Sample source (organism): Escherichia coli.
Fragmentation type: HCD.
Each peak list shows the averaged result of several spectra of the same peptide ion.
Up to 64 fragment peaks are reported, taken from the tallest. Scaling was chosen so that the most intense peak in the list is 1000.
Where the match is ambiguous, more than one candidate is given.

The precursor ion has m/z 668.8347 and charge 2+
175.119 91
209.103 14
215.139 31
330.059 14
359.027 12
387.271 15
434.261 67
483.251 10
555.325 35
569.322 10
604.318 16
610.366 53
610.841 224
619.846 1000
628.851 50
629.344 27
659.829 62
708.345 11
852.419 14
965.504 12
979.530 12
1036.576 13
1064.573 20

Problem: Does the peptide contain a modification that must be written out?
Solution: Yes. To be listed: phosphorylation on S8.

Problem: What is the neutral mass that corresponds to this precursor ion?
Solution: Computed: 1335.655 Da. Method: (m/z − 1.00728) × 2.

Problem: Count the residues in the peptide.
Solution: It has 11 residues.

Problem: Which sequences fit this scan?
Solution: EIETRPGS[Phospho]IVR
P(correct): 99%

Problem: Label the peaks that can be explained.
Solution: {"y1": 175.119, "a2": 215.139, "y3": 387.271, "y8-H3PO4^2": 434.261, "y8^2": 483.251, "y10-H3PO4^2": 555.325, "y10^2": 604.318, "y6-H3PO4": 610.366, "prec-H3PO4^2": 619.846, "prec-H2O^2": 659.829, "y6": 708.345, "b8-H3PO4": 852.419, "y8": 965.504, "b10-H3PO4": 1064.573}

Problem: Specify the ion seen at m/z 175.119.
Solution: Peak m/z 175.119 -> y1: the last residue (R), charge 1+.

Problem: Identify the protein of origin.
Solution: Small ribosomal subunit protein bS1 (rpsA, P0AG67), residues 15 to 25.

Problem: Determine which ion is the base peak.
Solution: The peak at m/z 619.846 is the ion prec-H3PO4^2, which here means the whole peptide after loss of phosphoric acid.